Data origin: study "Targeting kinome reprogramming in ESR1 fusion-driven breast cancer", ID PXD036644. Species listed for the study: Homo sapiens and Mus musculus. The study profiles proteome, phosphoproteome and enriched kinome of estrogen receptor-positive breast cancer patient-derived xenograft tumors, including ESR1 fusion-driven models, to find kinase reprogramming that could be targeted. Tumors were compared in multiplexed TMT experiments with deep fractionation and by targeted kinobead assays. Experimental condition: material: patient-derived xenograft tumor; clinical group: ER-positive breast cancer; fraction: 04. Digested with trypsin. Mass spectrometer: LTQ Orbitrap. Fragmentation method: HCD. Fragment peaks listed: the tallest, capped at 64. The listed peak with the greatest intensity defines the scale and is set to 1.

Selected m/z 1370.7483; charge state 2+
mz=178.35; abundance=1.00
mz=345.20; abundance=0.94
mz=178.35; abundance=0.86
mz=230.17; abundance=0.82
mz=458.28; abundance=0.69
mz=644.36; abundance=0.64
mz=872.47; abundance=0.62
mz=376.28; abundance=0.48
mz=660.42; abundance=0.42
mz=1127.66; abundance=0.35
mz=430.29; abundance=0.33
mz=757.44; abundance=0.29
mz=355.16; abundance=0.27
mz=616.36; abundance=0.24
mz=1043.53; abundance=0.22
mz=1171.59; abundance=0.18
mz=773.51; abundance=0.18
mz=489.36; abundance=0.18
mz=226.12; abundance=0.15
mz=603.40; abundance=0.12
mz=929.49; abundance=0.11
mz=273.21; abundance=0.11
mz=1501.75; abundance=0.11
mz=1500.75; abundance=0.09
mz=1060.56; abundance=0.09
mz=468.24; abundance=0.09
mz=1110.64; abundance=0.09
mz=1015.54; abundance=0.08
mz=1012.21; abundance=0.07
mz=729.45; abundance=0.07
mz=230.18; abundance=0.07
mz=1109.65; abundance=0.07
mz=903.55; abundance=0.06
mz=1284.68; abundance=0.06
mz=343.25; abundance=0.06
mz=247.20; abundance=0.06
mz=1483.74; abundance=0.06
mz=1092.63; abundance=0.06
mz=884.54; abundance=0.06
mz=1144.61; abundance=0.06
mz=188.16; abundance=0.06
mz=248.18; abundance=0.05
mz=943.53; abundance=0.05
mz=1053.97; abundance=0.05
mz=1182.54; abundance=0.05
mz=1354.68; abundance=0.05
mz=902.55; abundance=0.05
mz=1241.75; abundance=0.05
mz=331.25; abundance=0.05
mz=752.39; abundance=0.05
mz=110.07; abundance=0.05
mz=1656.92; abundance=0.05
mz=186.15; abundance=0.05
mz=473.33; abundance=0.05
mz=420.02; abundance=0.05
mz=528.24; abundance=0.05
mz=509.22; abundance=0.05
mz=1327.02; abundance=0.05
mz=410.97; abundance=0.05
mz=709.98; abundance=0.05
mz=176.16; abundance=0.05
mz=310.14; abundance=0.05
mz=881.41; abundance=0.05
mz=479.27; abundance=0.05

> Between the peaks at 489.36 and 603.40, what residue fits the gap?
Spacing 114.04 -> asparagine (N), residue mass 114.04.

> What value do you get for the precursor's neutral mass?
In daltons, 2739.482, from (m/z − 1.00728) × 2.

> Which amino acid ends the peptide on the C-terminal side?
The residue is lysine (K).

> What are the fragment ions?
mz,ion
226.12,int PQ
230.17,tag ion
345.20,b_1
355.16,int PQE
376.28,y_1
430.29,a_2
458.28,b_2
468.24,int ELPQ
489.36,y_2
603.40,y_3
616.36,a_3
644.36,b_3
660.42,y_4
729.45,a_4
757.44,b_4
773.51,y_5
872.47,b_5
884.54,y_6-H2O
902.55,y_6
929.49,b_6
1015.54,a_7
1043.53,b_7
1109.65,y_8-H2O
1110.64,y_8-NH3
1127.66,y_8
1171.59,b_8
1284.68,b_9
1354.68,b_10-NH3
1500.75,b_11
1501.75,b_11 13C

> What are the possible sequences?
#1 (tmt)-DLWLDGNQLSELPQEIGNLK(tmt) 99%

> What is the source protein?
Leucine-rich repeat-containing protein 1 (LRRC1, Q9BTT6, Homo sapiens), residues 201 to 220; the same sequence is also encoded elsewhere (other genes: 1).

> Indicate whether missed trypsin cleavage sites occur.
Missed cleavages: none.